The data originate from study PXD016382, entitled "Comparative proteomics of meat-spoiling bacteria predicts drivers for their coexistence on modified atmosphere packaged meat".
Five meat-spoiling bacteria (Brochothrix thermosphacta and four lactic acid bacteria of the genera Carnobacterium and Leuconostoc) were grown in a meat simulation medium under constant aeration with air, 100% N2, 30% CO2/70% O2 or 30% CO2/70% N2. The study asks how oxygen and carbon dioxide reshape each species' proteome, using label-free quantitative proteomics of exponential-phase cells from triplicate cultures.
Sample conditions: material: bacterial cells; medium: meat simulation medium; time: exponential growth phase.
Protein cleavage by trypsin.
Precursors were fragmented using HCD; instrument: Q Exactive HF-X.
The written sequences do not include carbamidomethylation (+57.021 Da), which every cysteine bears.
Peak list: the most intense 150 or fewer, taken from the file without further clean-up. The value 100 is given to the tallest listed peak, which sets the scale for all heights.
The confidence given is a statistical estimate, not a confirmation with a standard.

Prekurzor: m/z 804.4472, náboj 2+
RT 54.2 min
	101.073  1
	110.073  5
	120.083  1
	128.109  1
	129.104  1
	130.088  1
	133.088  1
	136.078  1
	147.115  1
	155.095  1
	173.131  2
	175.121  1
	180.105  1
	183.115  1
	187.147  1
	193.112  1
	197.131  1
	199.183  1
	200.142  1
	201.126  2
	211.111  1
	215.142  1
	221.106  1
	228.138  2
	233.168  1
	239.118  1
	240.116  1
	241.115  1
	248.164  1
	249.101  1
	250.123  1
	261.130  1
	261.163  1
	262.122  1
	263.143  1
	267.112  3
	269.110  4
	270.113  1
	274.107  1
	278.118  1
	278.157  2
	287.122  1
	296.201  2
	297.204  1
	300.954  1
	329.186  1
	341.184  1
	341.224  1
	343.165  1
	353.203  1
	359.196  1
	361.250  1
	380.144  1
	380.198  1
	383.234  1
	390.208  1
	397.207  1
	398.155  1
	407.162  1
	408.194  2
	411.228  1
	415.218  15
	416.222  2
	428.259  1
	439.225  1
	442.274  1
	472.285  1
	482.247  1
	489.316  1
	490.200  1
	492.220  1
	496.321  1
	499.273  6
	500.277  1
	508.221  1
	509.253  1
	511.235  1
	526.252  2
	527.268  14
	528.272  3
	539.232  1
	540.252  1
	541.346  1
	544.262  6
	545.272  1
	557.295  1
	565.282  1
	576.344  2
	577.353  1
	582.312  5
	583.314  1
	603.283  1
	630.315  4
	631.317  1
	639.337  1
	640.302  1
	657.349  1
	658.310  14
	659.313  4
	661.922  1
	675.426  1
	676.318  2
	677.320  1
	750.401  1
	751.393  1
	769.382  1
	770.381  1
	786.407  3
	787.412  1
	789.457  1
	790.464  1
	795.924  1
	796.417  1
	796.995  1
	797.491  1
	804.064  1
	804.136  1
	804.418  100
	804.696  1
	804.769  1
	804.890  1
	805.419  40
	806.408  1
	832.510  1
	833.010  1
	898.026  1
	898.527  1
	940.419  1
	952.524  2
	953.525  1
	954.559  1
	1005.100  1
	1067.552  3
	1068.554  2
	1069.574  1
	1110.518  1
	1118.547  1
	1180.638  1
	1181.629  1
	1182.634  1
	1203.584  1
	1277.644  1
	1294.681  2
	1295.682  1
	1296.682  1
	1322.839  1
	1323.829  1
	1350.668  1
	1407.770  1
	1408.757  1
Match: VTLNLDYNVSQLTK, probability 0.99
Calculated mass: 1606.8566 Da | Mass error: +14.4 ppm | Share of listed intensity explained: 11% | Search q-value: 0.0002 | Measured neutral mass: 1606.880 Da
Peak annotations: 582.312 [y10-NH3++], 1067.552 [y9], 201.126 [b2], 576.344 [y5], 1068.554 [y9 iso1], 952.524 [y8], 173.131 [a2], 296.201 [b3-H2O], 1294.681 [y11], 248.164 [y2], 183.115 [b2-H2O], 147.115 [y1], 789.457 [y7], 1180.638 [y10], 1295.682 [y11 iso1], 129.104 [y1-H2O], 136.078 [imm Y], 953.525 [y8 iso1], 428.259 [b4], 361.250 [y3], 130.088 [y1-NH3], 1407.770 [y12], 790.464 [y7 iso1], 541.346 [b5], 411.228 [b4-NH3], 1296.682 [y11 iso2], 101.073 [imm Q], 297.204 [b3-H2O iso1], 1277.644 [y11-NH3], 472.285 [y4-NH3]